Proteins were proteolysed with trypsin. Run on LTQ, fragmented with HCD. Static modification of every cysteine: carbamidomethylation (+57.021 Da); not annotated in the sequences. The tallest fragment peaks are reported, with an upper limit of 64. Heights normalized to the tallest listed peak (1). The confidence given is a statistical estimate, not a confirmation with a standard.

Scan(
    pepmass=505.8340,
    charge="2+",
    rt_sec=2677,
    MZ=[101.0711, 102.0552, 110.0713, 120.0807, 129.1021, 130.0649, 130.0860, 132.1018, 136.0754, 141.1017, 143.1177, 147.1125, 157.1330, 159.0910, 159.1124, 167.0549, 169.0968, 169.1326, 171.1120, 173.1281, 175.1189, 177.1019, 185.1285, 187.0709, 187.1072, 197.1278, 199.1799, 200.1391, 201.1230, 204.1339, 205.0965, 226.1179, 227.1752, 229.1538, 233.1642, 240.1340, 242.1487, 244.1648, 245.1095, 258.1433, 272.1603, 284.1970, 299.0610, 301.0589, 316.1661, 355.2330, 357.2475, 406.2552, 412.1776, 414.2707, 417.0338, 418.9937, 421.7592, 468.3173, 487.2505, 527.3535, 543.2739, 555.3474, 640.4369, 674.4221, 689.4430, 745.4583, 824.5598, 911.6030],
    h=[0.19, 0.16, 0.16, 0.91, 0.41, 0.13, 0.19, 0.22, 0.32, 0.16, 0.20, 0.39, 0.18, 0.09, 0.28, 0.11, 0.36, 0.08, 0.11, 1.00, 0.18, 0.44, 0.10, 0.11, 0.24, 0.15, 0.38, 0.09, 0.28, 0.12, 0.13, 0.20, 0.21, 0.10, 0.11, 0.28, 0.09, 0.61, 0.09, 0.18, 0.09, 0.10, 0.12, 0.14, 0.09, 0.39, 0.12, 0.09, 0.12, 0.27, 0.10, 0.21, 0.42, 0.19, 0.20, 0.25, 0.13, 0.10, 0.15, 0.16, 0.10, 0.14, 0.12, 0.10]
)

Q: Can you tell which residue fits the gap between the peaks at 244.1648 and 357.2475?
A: Here the gap is 113.0827, a match for leucine or isoleucine (L/I) with its residue mass of 113.0841.

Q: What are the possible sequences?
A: VSALIGIIPK
Reliability: high, 99%

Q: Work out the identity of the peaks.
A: 129.1021 y1-H2O, 130.0860 y1-NH3, 147.1125 y1, 159.1124 a2, 169.0968 b2-H2O, 187.1072 b2, 240.1340 b3-H2O, 244.1648 y2, 258.1433 b3, 272.1603 SAL internal, 284.1970 LIG internal, 355.2330 ALIG internal, 357.2475 y3, 527.3535 y5, 640.4369 y6, 824.5598 y8

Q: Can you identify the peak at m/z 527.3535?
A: Ion y5 is the peak at m/z 527.3535: the last 5 residues (GIIPK), charge 1+.